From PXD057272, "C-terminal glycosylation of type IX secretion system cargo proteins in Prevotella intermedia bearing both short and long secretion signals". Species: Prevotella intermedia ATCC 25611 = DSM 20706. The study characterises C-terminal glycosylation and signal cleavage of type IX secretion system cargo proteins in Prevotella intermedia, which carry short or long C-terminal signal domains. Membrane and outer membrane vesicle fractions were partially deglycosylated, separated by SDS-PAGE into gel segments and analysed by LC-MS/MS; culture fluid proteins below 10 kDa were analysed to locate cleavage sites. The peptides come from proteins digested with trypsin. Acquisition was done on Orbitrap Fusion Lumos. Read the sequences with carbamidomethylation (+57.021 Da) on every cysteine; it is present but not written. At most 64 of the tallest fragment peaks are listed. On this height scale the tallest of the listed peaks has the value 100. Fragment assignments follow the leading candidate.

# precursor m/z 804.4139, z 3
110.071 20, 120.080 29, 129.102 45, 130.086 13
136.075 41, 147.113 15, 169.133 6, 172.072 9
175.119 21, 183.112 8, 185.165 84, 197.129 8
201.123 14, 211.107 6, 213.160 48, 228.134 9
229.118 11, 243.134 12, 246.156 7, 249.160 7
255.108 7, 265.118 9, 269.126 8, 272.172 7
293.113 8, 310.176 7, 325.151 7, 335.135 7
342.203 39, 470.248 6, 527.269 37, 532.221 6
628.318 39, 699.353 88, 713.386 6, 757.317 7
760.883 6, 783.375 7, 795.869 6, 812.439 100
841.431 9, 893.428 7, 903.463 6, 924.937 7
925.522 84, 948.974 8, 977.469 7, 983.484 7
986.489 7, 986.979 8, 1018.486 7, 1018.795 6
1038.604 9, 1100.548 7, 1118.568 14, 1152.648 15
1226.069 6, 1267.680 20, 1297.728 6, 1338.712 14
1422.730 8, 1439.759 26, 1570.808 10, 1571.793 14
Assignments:
110.071  imm. H
172.072  NG internal
175.119  y1
185.165  a2
201.123  EV-CO internal
211.107  EV-H2O internal
213.160  b2
228.134  NI internal
229.118  EV internal
243.134  IE internal
246.156  y2
342.203  b3
470.248  y4
527.269  y5
628.318  y6
699.353  y7
713.386  b7
812.439  y8
925.522  y9
977.469  y19-NH3++
1038.604  y10
1152.648  y11
1267.680  y12
1338.712  y13
1422.730  y14-NH3
1439.759  y14
1570.808  y15
Assignment: VIEVNGTQMTADNIIIATGSHAR, probability 99%
Monoisotopic mass: 2410.2275 Da; Precursor error: -3.1 ppm; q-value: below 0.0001; Observed mass: 2410.220 Da